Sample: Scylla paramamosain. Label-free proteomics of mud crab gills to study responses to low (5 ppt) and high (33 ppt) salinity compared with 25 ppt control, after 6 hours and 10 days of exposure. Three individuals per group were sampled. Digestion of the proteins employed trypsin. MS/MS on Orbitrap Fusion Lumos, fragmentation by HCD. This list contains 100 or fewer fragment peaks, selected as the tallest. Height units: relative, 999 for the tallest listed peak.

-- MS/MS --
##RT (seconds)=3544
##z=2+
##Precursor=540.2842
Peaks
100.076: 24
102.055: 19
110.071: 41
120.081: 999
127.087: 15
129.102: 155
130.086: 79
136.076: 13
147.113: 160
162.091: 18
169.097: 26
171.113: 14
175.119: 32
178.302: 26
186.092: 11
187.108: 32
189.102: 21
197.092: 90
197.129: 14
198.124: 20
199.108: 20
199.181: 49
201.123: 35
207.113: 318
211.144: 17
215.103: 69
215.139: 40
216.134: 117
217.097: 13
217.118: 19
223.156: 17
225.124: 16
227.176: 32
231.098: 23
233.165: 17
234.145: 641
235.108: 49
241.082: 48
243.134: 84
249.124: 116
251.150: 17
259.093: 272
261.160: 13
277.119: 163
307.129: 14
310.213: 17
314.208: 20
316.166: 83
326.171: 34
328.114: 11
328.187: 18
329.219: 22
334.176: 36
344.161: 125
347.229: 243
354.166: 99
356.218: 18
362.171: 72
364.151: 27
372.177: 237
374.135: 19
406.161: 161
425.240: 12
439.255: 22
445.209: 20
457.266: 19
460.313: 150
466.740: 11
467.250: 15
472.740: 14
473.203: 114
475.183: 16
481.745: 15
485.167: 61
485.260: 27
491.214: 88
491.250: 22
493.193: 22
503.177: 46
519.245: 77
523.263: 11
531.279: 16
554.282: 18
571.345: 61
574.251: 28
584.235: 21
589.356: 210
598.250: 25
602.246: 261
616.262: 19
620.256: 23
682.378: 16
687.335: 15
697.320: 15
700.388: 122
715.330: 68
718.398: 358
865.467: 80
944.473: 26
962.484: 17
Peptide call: [Formyl]-VSFEELISK
Confidence in the match: 90%
Could also be: none in contention
Elemental formula: C49H78N10O17
Precursor mass error: -0.7 ppm
Intensity explained: 86%
Bond coverage: 7 of 8
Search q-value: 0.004
Residues the ladder does not order: V1-S2
Annotated peaks: immonium F at 120.081, y(2) at 234.145, y(6) at 718.398, int. SF-CO at 207.113, int. EE at 259.093, b(5)-H2O at 602.246, y(3) at 347.229, int. EEL at 372.177, y(5) at 589.356, int. FE at 277.119, int. FEE at 406.161, y(1) at 147.113, y(1)-H2O at 129.102, y(4) at 460.313, b(3)-H2O at 344.161, y(6)-H2O at 700.388, y(2)-H2O at 216.134, int. FE-CO at 249.124, b(4)-H2O at 473.203, int. EEL-H2O at 354.166, b(2)-H2O at 197.092, b(4) at 491.214, int. EL at 243.134, y(7) at 865.467, y(1)-NH3 at 130.086, int. FEEL at 519.245, b(3) at 362.171, b(2) at 215.103, b(6)-H2O at 715.330, y(5)-H2O at 571.345, int. SF at 235.108, int. LI-CO at 199.181, int. EE-H2O at 241.082, int. EL-CO at 215.139, a(3) at 334.176, int. IS at 201.123, int. LI at 227.176, a(2) at 187.108, int. EELI at 485.260, int. SFE at 364.151, a(1) at 100.076, int. EE-CO at 231.098, b(5) at 620.256, int. SFEE at 493.193, y(3)-H2O at 329.219, int. LIS at 314.208, immonium E at 102.055, y(2)-NH3 at 217.118, int. ELI at 356.218, precursor-H2O++ at 531.279, int. EL-H2O at 225.124, int. SF-H2O at 217.097